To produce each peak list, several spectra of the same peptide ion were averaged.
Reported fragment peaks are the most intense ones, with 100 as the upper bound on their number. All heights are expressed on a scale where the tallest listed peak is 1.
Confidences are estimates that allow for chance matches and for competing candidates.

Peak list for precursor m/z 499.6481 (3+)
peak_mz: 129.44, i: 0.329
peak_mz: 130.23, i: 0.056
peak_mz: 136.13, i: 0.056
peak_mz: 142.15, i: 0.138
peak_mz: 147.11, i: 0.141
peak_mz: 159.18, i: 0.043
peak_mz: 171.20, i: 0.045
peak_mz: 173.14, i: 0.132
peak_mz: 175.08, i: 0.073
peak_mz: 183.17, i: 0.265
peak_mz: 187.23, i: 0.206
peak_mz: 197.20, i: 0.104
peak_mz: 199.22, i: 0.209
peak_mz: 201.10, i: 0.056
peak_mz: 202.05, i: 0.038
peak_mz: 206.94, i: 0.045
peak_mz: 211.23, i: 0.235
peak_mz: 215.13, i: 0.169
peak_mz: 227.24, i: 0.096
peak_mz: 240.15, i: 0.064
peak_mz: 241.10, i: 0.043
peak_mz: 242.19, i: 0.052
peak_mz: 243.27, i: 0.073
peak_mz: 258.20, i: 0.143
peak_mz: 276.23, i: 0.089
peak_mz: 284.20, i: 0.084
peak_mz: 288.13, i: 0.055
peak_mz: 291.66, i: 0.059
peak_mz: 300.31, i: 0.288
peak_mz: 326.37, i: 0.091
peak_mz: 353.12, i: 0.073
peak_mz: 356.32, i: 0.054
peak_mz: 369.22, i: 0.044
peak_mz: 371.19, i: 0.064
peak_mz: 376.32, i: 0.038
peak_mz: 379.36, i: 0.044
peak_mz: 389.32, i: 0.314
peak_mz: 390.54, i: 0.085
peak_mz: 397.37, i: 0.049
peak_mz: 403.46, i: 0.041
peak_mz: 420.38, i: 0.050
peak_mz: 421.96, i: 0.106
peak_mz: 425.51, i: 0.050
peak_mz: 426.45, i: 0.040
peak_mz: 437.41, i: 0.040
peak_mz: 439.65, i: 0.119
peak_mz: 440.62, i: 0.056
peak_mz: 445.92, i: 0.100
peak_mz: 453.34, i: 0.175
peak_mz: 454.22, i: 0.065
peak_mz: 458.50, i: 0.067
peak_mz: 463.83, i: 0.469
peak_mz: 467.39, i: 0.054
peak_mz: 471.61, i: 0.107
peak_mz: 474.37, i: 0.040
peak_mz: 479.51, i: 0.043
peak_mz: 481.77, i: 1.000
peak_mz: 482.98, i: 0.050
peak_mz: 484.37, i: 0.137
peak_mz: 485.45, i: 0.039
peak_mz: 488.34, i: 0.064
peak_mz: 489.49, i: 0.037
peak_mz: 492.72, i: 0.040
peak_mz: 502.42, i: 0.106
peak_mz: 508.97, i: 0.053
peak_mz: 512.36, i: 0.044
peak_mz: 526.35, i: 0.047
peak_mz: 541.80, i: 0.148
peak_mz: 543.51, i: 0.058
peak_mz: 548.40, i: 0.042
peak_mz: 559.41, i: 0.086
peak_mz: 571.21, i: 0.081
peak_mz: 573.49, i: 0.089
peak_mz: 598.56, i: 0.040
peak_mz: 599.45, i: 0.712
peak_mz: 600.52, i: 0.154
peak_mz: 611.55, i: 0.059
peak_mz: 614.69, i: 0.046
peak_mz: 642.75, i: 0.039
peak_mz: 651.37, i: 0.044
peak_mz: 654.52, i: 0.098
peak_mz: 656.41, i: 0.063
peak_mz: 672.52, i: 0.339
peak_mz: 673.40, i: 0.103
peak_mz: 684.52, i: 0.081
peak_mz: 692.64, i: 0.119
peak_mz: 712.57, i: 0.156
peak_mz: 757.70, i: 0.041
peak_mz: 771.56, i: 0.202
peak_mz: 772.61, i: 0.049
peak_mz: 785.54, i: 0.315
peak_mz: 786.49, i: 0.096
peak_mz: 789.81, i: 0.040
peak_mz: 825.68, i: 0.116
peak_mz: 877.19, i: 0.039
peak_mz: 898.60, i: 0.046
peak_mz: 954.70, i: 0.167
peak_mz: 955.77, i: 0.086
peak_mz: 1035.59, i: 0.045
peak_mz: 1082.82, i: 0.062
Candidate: ITSIKEILPILEK [0.99]
Chemical formula: C70H125N15O20
Monoisotopic mass: 1495.9225 Da
Share of listed intensity explained: 41%
Cleavages seen: 12 of 12
Residues the ladder does not order: none
What each peak is:
- 147.11: y(1)
- 276.23: y(2)
- 389.32: y(3)
- 502.42: y(4)
- 599.45: y(5)
- 300.31: y(5)++
- 712.57: y(6)
- 825.68: y(7)
- 954.70: y(8)
- 1082.82: y(9)
- 541.80: y(9)++
- 598.56: y(10)++
- 692.64: y(12)++
- 215.13: b(2)
- 543.51: b(5)
- 672.52: b(6)
- 785.54: b(7)
- 898.60: b(8)
- 611.55: b(11)++
- 258.20: y(2)-H2O
- 484.37: y(4)-H2O
- 197.20: b(2)-H2O
- 284.20: b(3)-H2O
- 526.35: b(5)-NH3
- 187.23: a(2)
- 600.52: y(5) M+1
- 673.40: b(6) M+1
- 786.49: b(7) M+1
- 955.77: y(8) M+1

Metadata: The sample was taken from Zea mays. Fragmentation mode: HCD. Fragment masses are of low resolution, good to about 0.5 m/z.